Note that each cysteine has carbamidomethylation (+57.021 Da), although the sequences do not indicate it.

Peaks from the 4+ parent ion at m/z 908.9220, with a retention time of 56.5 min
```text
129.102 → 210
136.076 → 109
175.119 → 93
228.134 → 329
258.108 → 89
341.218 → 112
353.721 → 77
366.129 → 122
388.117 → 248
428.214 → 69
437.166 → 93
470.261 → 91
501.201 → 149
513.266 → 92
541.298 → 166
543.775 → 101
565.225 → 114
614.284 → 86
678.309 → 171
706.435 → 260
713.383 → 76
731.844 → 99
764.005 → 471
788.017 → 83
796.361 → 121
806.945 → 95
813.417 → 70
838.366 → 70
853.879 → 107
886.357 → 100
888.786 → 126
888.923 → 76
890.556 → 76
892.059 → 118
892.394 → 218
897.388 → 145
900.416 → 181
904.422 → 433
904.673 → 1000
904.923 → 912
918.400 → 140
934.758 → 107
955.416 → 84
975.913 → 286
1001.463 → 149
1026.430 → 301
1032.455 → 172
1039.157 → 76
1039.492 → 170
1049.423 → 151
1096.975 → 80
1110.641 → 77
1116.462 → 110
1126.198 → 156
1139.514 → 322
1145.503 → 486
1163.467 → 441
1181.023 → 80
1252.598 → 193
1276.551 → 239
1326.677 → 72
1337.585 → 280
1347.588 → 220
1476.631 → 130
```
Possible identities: {"QEM[Oxidation]LLSLKPSEAPELDEDEGFGDWSQRPEQR": "99%"}
Molecular formula: C155H238N42O57S
Matched intensity: 53%
From protein: Lymphocyte-specific protein 1 (LSP1, P33241)
Position in protein: 61-91
Protein's organism: Homo sapiens
Neutral mass: 3631.659 Da
Stretches of unproven order: Q1-E2, M3-L4, S6-L7, P9-E11, G20-D23, W24-Q30
Interpreted peaks: 175.119 y1, 258.108 b2, 388.117 b3-NH3, 501.201 b4-NH3, 543.775 y8++, 614.284 b5-NH3, 731.844 y12++, 764.005 y19+++, 796.361 y13++, 853.879 y14++, 892.059 y23+++, 892.394 y23+++ M+1, 904.422 parent-H2O++++, 904.673 parent-NH3++++, 904.923 parent-NH3++++ M+1, 918.400 y15++, 934.758 y24+++, 975.913 y16++, 1001.463 y26+++, 1032.455 y17++, 1039.157 y27+++, 1039.492 y27+++ M+1, 1096.975 y18++, 1145.503 y19++, 1181.023 y20++, 1337.585 y23++

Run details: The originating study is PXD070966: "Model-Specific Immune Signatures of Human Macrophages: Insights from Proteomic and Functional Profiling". The origin of the sample is Homo sapiens. Conditions of this sample: material: PBMC-derived macrophages; treatment: IFN-gamma; dose: 10 ng/mL; time: 48 h; medium: RPMI-1640 with 5% human serum and M-CSF. enzyme=trypsin. MS/MS on Orbitrap Exploris 480, fragmentation by HCD.